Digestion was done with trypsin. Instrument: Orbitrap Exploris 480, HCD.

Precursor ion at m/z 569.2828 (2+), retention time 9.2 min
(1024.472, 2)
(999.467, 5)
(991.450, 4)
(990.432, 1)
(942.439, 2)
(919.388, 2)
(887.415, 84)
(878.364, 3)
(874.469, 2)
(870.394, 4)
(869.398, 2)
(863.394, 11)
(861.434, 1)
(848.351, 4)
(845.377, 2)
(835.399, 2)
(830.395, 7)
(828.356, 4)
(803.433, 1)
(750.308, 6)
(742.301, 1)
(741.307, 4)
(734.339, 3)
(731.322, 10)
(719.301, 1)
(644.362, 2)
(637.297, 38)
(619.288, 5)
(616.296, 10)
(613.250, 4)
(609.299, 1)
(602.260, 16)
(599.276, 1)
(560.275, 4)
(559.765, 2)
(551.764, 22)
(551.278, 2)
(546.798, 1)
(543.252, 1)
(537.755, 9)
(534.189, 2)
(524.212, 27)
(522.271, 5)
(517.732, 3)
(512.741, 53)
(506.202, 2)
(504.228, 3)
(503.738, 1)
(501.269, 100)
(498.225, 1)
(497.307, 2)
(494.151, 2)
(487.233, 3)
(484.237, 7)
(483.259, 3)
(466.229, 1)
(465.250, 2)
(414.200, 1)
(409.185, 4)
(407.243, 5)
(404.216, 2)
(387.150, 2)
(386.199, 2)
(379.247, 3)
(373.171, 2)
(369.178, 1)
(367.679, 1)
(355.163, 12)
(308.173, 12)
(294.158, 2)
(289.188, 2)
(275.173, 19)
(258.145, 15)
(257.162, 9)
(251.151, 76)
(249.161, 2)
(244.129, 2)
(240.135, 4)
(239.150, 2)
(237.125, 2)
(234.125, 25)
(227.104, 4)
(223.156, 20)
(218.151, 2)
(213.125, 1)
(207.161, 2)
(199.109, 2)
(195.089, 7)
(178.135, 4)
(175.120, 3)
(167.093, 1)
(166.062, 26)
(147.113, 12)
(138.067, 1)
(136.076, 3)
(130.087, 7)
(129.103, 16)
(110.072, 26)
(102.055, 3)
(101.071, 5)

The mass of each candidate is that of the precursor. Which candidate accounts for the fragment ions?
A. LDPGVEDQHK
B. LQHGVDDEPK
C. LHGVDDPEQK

C

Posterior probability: 99%
What each peak is:
- 101.071: imm(Q)
- 102.055: imm(E)
- 110.072: imm(H)
- 129.103: y1-H2O
- 130.087: y1-NH3
- 147.113: y1
- 167.093: int HG-CO
- 195.089: int HG
- 199.109: int PE-CO
- 223.156: a2
- 227.104: int PE
- 251.151: b2
- 257.162: y2-H2O
- 258.145: y2-NH3
- 275.173: y2
- 294.158: int HGV
- 308.173: b3
- 355.163: int PEQ
- 367.679: b7^2
- 379.247: a4
- 387.150: int GVDD
- 404.216: y3
- 407.243: b4
- 409.185: int HGVD
- 483.259: y4-H2O
- 484.237: y4-NH3
- 501.269: y4
- 503.738: y9-H2O^2
- 504.228: y9-NH3^2
- 512.741: y9^2
- 522.271: b5
- 560.275: precursor-H2O^2
- 599.276: y5-NH3
- 609.299: a6
- 616.296: y5
- 619.288: b6-H2O
- 637.297: b6
- 731.322: y6
- 830.395: y7
- 835.399: a8
- 845.377: b8-H2O
- 863.394: b8
- 869.398: y8-H2O
- 870.394: y8-NH3
- 887.415: y8
- 991.450: b9
- 1024.472: y9